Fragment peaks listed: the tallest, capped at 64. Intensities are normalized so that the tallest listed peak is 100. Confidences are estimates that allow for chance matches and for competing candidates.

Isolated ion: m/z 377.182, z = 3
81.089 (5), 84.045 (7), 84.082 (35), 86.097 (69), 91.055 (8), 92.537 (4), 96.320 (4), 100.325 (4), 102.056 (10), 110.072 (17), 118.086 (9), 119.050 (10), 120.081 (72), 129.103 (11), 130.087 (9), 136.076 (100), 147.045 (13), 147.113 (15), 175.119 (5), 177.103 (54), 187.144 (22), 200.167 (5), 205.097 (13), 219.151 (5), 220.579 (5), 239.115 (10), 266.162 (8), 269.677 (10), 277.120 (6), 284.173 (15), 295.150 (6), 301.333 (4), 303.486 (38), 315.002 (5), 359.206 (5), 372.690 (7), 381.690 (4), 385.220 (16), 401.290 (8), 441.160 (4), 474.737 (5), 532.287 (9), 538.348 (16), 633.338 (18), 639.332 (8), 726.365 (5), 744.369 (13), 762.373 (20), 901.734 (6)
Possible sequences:
- YGFETFTHK: 0.99
Mods: none
Molecular formula: C54H72N12O15
Calculated monoisotopic mass: 1128.5240 Da
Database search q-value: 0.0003
Annotation: 84.045 is immonium E-H2O, 84.082 is immonium K-NH3, 102.056 is immonium E, 110.072 is immonium H, 120.081 is immonium F, 129.103 is y1-H2O, 130.087 is y1-NH3, 136.076 is immonium Y, 147.113 is y1, 177.103 is int. GF-CO, 205.097 is int. GF, 239.115 is int. TH, 266.162 is y2-H2O, 277.120 is int. FE, 284.173 is y2, 372.690 is y6-H2O++, 381.690 is y6++, 385.220 is y3, 474.737 is y8-H2O++, 532.287 is y4, 633.338 is y5, 744.369 is y6-H2O, 762.373 is y6

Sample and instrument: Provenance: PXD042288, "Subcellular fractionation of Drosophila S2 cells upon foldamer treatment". Sample origin: Drosophila melanogaster. Recorded for this sample: material: cultured cells; medium: Schneider's Drosophila medium; time: 48 h. The peptides result from digestion with trypsin. Peptides were fragmented with HCD and the spectra were recorded on Q Exactive HF.